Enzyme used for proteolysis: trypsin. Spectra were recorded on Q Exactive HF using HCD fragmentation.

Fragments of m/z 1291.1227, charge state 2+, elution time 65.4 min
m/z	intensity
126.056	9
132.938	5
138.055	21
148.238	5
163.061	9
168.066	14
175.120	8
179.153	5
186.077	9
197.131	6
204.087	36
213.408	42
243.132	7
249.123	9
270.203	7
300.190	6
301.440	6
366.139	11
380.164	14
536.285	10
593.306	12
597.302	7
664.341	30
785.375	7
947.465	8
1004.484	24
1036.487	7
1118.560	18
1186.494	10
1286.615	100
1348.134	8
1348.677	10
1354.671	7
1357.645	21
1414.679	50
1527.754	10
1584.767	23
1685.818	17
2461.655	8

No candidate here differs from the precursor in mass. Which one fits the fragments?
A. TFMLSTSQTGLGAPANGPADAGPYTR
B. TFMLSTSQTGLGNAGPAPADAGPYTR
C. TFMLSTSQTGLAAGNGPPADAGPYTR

Option: A; peptide: TFMLSTSQTGLGAPANGPADAGPYTR. The number of matched b and y ions is 14 for A, 12 for B and 11 for C.

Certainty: 99%
Assigned peaks:
1286.62  y13+
1414.68  y15+
664.34  y6+
1004.48  y10+
1584.77  y17+
1357.65  y14+
1685.82  y18+
380.16  b3+
593.31  y5+
536.29  y4+
1527.75  y16+
249.12  b2+
947.47  y9+
175.12  y1+
1036.49  b10-H2O+